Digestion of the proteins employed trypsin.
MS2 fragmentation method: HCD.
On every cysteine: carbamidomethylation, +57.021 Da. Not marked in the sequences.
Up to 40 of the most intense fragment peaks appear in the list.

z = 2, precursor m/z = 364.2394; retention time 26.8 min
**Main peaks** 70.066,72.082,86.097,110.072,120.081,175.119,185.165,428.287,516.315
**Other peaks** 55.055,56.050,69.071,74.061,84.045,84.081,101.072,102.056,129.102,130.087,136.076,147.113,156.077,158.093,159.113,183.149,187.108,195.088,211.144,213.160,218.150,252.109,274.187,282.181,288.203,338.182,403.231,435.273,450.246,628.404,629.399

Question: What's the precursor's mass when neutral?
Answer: 726.464 Da, from (m/z − 1.00728) × 2.

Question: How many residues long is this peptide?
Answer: 7 residues long.

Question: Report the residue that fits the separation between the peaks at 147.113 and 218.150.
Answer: The spacing comes out at 71.037. That corresponds to alanine (A), residue mass 71.037.

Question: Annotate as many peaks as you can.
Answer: y1 +K = 147.113; y2 +A = 218.150; y4 +PL = 428.287; y6 +SI = 628.404; b2 +VS = 187.108; y1-H2O = 129.102; y1-NH3 = 130.087; b3-H2O = 282.181; a2 = 159.113; internal-IP-CO = 183.149; internal-IP = 211.144; immonium P = 70.066; immonium V = 72.082; immonium K-NH3 = 84.081; immonium L/I = 86.097

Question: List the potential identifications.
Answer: VSIPLAK
Confidence in the match: 0.95

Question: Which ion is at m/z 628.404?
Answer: That peak, m/z 628.404, is y6: the last 6 residues (SIPLAK), charge 1+.

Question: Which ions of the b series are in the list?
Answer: b2.

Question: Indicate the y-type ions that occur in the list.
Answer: y1, y2, y4 and y6.